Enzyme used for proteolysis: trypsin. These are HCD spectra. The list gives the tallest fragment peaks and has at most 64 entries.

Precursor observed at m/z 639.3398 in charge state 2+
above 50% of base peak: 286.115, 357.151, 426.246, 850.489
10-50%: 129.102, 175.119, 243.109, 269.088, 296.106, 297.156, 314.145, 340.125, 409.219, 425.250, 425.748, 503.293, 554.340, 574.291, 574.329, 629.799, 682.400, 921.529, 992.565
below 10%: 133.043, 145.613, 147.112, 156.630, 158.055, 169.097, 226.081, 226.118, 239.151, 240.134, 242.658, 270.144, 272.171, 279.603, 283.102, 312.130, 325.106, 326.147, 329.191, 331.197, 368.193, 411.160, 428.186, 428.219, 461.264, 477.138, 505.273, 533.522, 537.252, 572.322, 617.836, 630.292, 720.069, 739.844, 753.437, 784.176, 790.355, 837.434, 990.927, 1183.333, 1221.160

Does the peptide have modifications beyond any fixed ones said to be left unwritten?
Modified: yes (carbamylation on the N-terminus).

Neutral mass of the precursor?
1276.665 Da = 2 × (m/z − 1.00728).

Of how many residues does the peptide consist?
Its length is 12 residues.

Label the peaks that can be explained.
158.06 (b1), 169.10 (internal AP), 175.12 (y1), 240.13 (internal AAP), 269.09 (b2-17), 286.12 (b2), 297.16 (internal PAQ), 329.19 (y3), 340.13 (b3-17), 357.15 (b3), 368.19 (internal QAAP), 409.22 (y4-17), 411.16 (b4-17), 425.25 (internal PAQK), 425.75 (y8(2+)), 426.25 (y4), 428.19 (b4), 461.26 (y9(2+)), 554.34 (y5), 682.40 (y6), 753.44 (y7), 850.49 (y8), 921.53 (y9), 992.57 (y10)

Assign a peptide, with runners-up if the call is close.
- [Carbamyl]-NQAAPAQKPPGR | 0.99